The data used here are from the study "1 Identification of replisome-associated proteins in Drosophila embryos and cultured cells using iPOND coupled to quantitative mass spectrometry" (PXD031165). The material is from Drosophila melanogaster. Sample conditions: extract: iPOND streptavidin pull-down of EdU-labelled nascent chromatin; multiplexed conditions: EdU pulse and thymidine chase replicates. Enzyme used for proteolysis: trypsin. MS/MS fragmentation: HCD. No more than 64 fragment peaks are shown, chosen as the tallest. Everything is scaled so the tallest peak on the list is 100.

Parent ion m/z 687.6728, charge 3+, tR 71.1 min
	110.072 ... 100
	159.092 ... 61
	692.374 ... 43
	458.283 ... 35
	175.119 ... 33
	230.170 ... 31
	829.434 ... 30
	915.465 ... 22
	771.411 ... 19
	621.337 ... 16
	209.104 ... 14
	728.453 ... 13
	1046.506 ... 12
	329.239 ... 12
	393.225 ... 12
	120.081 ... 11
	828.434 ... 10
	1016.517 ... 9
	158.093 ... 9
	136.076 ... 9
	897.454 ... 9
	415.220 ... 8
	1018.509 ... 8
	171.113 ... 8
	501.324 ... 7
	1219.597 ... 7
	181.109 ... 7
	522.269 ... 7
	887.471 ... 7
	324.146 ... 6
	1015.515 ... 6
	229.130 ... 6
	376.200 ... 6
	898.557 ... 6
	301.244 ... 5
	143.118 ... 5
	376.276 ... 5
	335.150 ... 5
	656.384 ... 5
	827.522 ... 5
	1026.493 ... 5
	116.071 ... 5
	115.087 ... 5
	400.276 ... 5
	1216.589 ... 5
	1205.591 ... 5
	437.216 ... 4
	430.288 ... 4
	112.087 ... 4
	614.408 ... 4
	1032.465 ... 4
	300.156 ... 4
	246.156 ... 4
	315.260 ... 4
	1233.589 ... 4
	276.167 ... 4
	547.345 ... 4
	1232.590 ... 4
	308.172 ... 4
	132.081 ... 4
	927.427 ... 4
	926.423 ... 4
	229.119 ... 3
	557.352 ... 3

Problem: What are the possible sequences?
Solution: [TMT6plex]-VEPTDGSMWHAVEFAR (0.99)

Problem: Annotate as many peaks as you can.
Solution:
110.072,immonium H
112.087,immonium R-NH3
120.081,immonium F
143.118,internal AV-CO
158.093,y1-NH3
159.092,immonium W
171.113,internal AV
175.119,y1
181.109,internal HA-CO
209.104,internal HA
229.119,internal VE
229.130,y2-NH3
230.170,tag ion
246.156,y2
300.156,internal AVE
301.244,a1
308.172,internal HAV
324.146,internal WH
329.239,b1
376.200,y3-NH3
393.225,y3
415.220,y7 2+
430.288,a2
437.216,internal HAVE
458.283,b2
522.269,y4
621.337,y5
656.384,b4
692.374,y6
771.411,b5
828.434,b6
829.434,y7
887.471,a7
897.454,b7-H2O
915.465,b7
1015.515,y8
1018.509,a8
1046.506,b8
1232.590,b9
1233.589,y10

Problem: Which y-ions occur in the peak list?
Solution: y1, y2, y3, y4, y5, y6, y7, y8 and y10.

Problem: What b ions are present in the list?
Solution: b1, b2, b4, b5, b6, b7, b8 and b9.